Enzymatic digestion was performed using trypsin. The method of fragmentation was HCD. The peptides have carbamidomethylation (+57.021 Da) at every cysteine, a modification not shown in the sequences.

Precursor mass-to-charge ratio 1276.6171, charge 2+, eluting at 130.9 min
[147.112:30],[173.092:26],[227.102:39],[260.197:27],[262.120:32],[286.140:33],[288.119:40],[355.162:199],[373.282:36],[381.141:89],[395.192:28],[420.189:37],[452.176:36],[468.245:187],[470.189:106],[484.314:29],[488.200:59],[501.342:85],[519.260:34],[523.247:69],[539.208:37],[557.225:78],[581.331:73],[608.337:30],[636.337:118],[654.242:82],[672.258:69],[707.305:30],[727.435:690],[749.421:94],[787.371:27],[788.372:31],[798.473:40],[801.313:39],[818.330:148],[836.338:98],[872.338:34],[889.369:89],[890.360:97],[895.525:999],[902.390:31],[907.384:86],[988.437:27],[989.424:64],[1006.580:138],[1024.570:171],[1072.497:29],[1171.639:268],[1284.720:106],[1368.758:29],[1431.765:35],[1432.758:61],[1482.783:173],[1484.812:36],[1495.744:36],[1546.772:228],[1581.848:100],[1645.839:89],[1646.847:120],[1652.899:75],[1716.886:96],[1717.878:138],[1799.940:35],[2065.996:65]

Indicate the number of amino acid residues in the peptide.
Residue count: 23.

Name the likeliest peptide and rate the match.
EADTASNFAVDM[+15.9949]IFEPAPEQIIK
Confidence in the match: secure

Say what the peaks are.
147.112 = y1, 260.197 = y2, 373.282 = y3, 501.342 = y4, 727.435 = y6, 798.473 = y7, 895.525 = y8, 1024.570 = y9, 1171.639 = y10, 1284.720 = y11, 1431.765 = y12, 1546.772 = y13, 1645.839 = y14, 1716.886 = y15, 488.200 = b5, 836.338 = b8, 907.384 = b9, 484.314 = y4-NH3, 1482.783 = y13-CH4SO, 1581.848 = y14-CH4SO, 1652.899 = y15-CH4SO, 470.189 = b5-H2O, 557.225 = b6-H2O, 818.330 = b8-H2O, 889.369 = b9-H2O, 890.360 = b9-NH3, 988.437 = b10-H2O, 989.424 = b10-NH3, 173.092 = a2, 288.119 = a3, 227.102 = EP internal, 262.120 = NF internal, 286.140 = AVD internal, 355.162 = PEQ internal, 395.192 = EPAP internal, 420.189 = ASNF internal, 468.245 = PEQI internal, 523.247 = PAPEQ internal, 581.331 = PEQII internal, 636.337 = PAPEQI internal, 1646.847 = y14 iso1, 1717.878 = y15 iso1

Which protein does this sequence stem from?
ATP synthase gamma chain (atpG, Q6MGM6, Bdellovibrio bacteriovorus), residues 201 to 223.

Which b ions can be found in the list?
b5, b8 and b9.

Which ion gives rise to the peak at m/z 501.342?
Identity of m/z 501.342: y4 - the last 4 residues (QIIK), charge 1+.